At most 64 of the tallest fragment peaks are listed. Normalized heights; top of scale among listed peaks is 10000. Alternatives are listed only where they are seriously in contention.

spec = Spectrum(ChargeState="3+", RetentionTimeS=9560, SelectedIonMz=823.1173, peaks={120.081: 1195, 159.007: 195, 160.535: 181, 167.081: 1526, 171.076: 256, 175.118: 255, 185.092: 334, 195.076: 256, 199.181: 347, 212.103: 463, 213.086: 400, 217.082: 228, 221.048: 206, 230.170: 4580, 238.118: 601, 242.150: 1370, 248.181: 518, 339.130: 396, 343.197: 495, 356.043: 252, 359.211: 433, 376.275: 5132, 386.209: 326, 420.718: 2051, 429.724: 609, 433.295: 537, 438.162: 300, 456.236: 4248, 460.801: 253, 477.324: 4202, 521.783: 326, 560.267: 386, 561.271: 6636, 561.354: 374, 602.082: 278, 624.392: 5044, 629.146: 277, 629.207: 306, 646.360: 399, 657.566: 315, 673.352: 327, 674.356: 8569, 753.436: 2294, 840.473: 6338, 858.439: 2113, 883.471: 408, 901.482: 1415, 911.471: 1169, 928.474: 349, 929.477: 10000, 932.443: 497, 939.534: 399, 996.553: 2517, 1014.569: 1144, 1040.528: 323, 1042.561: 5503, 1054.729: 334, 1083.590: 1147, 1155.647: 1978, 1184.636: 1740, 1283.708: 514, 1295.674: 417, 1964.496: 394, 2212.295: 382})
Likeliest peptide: [TMT6plex]-ESDLPSAILQTSGVSEFTK[TMT6plex]
How sure: confident
Calculated monoisotopic mass: 2466.3259 Da; Error: +1.7 ppm; Bond coverage: 16 of 18; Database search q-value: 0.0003; Neutral mass: 2466.330 Da; Order not shown by the fragments: S2-D3, P5-S6
Interpreted peaks: [(120.08, "imm(F)"), (167.08, "internal PS-H2O"), (185.09, "internal PS"), (217.08, "internal SE"), (230.17, "whole tag"), (242.15, "internal LQ"), (343.20, "internal LQT"), (359.21, "b1"), (376.28, "y1"), (477.32, "y2"), (561.27, "b3"), (624.39, "y3"), (646.36, "a4"), (674.36, "b4"), (753.44, "y4"), (840.47, "y5"), (858.44, "b6"), (901.48, "a7"), (911.47, "b7-H2O"), (929.48, "b7"), (939.53, "y6"), (996.55, "y7"), (1014.57, "a8"), (1042.56, "b8"), (1083.59, "y8"), (1155.65, "b9"), (1184.64, "y9"), (1283.71, "b10"), (1295.67, "y10-NH3")]

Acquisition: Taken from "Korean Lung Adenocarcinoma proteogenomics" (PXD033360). The sample was prepared from Homo sapiens. Sample details: material: lung tissue; clinical group: never-smoker lung adenocarcinoma without EGFR or ALK alteration; extract: tryptic peptides, high-pH reversed-phase fraction, global proteome; fraction: 12. Protein digestion was performed with trypsin. Acquisition details: instrument Q Exactive, fragmentation HCD.